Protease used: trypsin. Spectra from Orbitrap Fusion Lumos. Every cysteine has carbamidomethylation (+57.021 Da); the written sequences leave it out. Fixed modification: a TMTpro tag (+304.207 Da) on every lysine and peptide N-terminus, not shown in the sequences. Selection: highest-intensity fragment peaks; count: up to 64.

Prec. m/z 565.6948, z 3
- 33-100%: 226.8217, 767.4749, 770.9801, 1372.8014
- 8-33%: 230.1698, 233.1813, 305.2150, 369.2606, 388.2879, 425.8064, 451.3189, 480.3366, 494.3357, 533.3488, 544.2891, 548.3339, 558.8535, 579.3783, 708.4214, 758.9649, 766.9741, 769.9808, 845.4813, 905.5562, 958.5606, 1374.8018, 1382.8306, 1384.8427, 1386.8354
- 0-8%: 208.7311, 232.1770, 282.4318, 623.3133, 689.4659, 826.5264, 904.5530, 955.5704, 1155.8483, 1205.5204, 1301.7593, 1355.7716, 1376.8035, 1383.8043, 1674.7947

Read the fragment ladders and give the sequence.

Taking the precursor at m/z 565.6948 with its charge of 3+, we get a neutral mass of 1694.063 Da.

y series, reading in from the C-terminus, initial value water plus a proton (19.018):
y1 451.3189: +432.3011 = K(+304.21)
y? 579.3783: +128.0594 = tentatively Q, or A + G, order unknown
y? 708.4214: +129.0431 = E
y? 845.4813: +137.0599 = H
y? 958.5606: +113.0793 = L/I
Step from the final y ion to the whole peptide (MH+): 736.51 = K(+304.21) with the terminal +304.21

That gives KLHE{128.0594}K; these steps do not settle the rest. Mass does not tell L from I, so L stands for either.

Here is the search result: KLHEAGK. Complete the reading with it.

128.0594 Da is AG, whose residues add up to 128.059.
The peptide's calculated mass is 1694.066 Da.

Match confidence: 98%
Ion assignments:
m/z 305.22: cleaved tag
m/z 369.26: b1²⁺
m/z 425.81: b2²⁺
m/z 451.32: y1
m/z 494.34: b3²⁺
m/z 558.85: b4²⁺
m/z 579.38: y3
m/z 708.42: y4
m/z 845.48: y5
m/z 958.56: y6